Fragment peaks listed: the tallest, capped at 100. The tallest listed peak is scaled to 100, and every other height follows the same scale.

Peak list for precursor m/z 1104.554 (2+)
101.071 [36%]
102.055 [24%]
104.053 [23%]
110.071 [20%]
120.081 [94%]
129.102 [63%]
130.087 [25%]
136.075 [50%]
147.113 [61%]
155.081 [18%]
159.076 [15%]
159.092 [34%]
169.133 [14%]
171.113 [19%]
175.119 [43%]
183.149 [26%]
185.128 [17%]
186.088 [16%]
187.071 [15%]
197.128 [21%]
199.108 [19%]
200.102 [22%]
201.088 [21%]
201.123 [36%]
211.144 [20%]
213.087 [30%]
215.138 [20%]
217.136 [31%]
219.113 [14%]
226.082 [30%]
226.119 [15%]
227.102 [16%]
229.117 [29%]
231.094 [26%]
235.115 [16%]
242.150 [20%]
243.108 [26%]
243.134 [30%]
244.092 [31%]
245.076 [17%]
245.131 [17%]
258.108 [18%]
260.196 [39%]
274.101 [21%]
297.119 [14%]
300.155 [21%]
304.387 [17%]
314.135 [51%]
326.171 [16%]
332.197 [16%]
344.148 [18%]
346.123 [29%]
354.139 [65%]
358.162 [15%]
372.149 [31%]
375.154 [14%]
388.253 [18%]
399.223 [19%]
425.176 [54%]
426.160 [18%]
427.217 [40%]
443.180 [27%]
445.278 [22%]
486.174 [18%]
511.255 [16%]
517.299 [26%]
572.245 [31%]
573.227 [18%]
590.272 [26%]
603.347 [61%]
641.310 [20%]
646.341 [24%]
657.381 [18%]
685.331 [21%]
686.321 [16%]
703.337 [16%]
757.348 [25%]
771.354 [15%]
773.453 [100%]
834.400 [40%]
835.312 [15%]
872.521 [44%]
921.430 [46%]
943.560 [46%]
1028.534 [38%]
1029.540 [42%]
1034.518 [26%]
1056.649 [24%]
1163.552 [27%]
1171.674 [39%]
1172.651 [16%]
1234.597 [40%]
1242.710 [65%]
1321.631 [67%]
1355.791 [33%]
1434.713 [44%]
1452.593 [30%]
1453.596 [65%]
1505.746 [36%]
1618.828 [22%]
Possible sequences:
#1 SGETEDSFIADLAVGLGTGQIK [very strong]
Mods: none; Molecular formula: C95H154N24O36; Precursor neutral mass: 2207.093 Da; Order not fixed by the main ion series: S1-E3, E5-F8, G15-L16, G17-T18
Annotated peaks:
m/z 773.453: y8
m/z 120.081: immonium F
m/z 1242.710: y13
m/z 129.102: y1-H2O
m/z 147.113: y1
m/z 603.347: y6
m/z 943.560: y10
m/z 872.521: y9
m/z 1171.674: y12
m/z 260.196: y2
m/z 101.071: immonium Q
m/z 1355.791: y14
m/z 346.123: TED internal
m/z 130.087: y1-NH3
m/z 102.055: immonium E
m/z 1056.649: y11
m/z 445.278: y4
m/z 274.101: b3
m/z 300.155: IAD internal
m/z 399.223: DLAV internal
m/z 388.253: y3
m/z 332.197: FIA internal
m/z 835.312: b8-H2O
m/z 375.154: b4

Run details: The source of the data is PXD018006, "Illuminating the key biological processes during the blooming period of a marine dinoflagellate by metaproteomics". Taxon: Prorocentrum donghaiense. Conditions of this sample: material: cells (field phytoplankton); setting: coastal sea, dinoflagellate bloom area; extract: tryptic peptides, high-pH reversed-phase fraction. The digest was prepared with trypsin. MS instrument: Q Exactive HF | fragmentation: HCD.